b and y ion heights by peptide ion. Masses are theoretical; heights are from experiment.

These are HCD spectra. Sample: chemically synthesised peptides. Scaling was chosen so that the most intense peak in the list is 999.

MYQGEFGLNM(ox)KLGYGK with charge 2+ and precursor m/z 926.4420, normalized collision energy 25
204.1343 250 y2
424.2191 500 y4
715.3608 250 y13++
779.3901 999 y14++
860.9218 500 y15++
1096.5819 500 y10
1243.6504 500 y11
1429.7144 500 y13

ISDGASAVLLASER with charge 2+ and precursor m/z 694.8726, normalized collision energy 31
201.1234 453 b2
316.1503 93 b3
373.1718 80 b4
391.1936 27 y3
444.2089 53 b5
462.2307 719 y4
531.2409 200 b6
575.3148 27 y5
594.8146 13 y12++
638.3306 93 y13++
688.3988 40 y6
701.3464 13 b8
787.4672 13 y7
814.4305 27 b9
858.5043 999 y8
927.5146 13 b10
998.5517 13 b11
1016.5735 280 y10
1073.5950 346 y11
1188.6219 666 y12
1275.6539 613 y13

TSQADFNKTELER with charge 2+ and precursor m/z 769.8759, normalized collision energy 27
175.1190 300 y1
317.1456 200 b3
388.1827 200 b4
417.2456 300 y3
503.2096 200 b5
546.2882 200 y4
576.2882 200 y9++
611.8068 400 y10++
647.3359 500 y5
675.8361 999 y11++
719.3521 699 y12++
775.4308 300 y6
889.4738 500 y7
1036.5422 599 y8
1151.5691 799 y9
1222.6062 799 y10
1350.6648 100 y11
1364.6328 100 b12

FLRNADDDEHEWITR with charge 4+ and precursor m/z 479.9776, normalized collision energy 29
175.1190 80 y1
261.1598 50 b2
266.1555 30 b4++
276.1666 140 y2
301.6741 30 b5++
359.1876 80 b6++
389.2507 140 y3
417.2609 30 b3
421.2194 180 y6++
474.2145 30 b8++
485.7407 210 y7++
531.3038 120 b4
543.2542 170 y8++
547.9146 20 b13+++
552.9169 559 y13+++
575.3300 340 y4
590.6116 999 y14+++
600.7676 400 y9++
607.2653 20 b10++
658.2811 300 y10++
671.7866 30 b11++
693.7997 30 y11++
704.3726 300 y5
717.3679 30 b6
750.8211 20 y12++
832.3948 10 b7
841.4315 50 y6
947.4218 20 b8
1076.4644 10 b9

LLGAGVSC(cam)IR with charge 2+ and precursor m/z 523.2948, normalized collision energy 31
175.1190 20 y1
227.1754 170 b2
284.1969 110 b3
355.2340 20 b4
448.2337 20 y3
466.7527 20 y9++
535.2657 170 y4
634.3341 50 y5
691.3556 270 y6
762.3927 90 y7
819.4141 999 y8
932.4982 70 y9

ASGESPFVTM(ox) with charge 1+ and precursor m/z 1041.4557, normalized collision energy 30
166.0532 100 y1
267.1009 539 y2
345.1405 60 b4
366.1693 210 y3
432.1725 110 b5
529.2253 70 b6
610.2905 999 y5
676.2937 300 b7
697.3225 110 y6
775.3621 260 b8
876.4098 110 b9

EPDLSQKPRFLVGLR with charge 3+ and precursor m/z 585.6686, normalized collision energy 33
175.1190 80 y1
345.2245 20 y3
430.7769 20 y7++
444.2929 30 y4
479.3033 370 y8++
543.3508 210 y9++
557.3770 10 y5
607.3800 290 y10++
650.8961 999 y11++
704.4454 30 y6
707.4380 200 y12++
764.9515 390 y13++
813.4779 20 y14++

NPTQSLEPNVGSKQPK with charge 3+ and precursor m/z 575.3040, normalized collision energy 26
212.1030 330 b2
244.1656 120 y2
313.1506 90 b3
322.6899 80 y6++
372.2242 100 y3
441.2092 70 b4
477.7720 999 y9++
528.2413 80 b5
542.2933 300 y10++
587.3511 70 y5
598.8353 300 y11++
641.3253 60 b6
642.3513 979 y12++
644.3726 519 y6
706.3806 519 y13++
743.4410 110 y7
756.9045 450 y14++
770.3679 240 b7
805.4308 70 y15++
857.4839 50 y8
954.5367 210 y9
981.4636 100 b9
1083.5793 40 y10

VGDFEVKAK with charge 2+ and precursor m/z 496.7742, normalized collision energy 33
147.1128 899 y1
157.0972 330 b2
218.1499 230 y2
272.1241 380 b3
346.2449 370 y3
361.2158 170 y6++
418.7292 140 y7++
445.3133 370 y4
447.2400 280 y8++
548.2351 180 b5
574.3559 320 y5
721.4243 400 y6
836.4512 320 y7
846.4356 320 b8
893.4727 999 y8